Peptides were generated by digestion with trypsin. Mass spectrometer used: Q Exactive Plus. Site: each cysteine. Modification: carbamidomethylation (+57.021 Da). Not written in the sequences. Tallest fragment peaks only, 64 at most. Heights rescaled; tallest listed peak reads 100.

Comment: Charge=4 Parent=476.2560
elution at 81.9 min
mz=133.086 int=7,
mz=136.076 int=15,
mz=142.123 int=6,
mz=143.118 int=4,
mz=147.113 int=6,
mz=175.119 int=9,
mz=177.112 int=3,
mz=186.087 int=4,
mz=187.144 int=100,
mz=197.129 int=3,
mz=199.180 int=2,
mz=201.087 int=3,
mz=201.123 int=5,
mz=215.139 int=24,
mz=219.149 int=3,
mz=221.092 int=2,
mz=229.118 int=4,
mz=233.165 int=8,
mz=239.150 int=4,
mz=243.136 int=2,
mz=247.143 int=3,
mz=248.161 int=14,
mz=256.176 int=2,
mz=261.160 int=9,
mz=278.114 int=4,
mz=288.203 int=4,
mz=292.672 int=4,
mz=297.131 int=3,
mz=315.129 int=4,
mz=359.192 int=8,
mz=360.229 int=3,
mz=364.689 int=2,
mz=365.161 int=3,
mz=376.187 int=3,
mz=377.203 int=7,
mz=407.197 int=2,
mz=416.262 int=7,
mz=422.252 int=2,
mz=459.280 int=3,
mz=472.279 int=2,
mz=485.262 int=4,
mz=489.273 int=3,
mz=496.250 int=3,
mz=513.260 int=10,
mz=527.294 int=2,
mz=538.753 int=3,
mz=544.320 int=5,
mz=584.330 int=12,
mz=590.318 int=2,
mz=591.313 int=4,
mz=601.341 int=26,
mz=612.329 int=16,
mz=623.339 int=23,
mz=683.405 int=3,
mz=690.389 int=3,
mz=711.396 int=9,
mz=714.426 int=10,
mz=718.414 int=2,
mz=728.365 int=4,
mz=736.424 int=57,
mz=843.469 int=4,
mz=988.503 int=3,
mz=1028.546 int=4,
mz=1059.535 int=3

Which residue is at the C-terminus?
Arginine, symbol R.

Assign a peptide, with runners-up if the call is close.
VRPCVVYGGAEIGQQIR - very high, 99%

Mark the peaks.
175.119 y1 +R; 288.203 y2 +I; 416.262 y3 +Q; 544.320 y4 +Q; 601.341 y5 +G; 714.426 y6 +I; 843.469 y7 +E; 1028.546 y10 +GGA; 256.176 b2 +VR; 513.260 b4 +PC; 612.329 b5 +V; 711.396 b6 +V; 988.503 b9 +YGG; 1059.535 b10 +A; 527.294 y4-NH3; 239.150 b2-NH3; 485.262 a4; 584.330 a5; 683.405 a6; 186.087 GGA internal; 278.114 YGG internal; 315.129 GGAE internal; 136.076 imm Y

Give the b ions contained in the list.
b2, b4, b5, b6, b9 and b10.

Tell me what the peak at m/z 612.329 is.
mz=612.329; ion=b5; description=the first 5 residues (VRPCV), charge 1+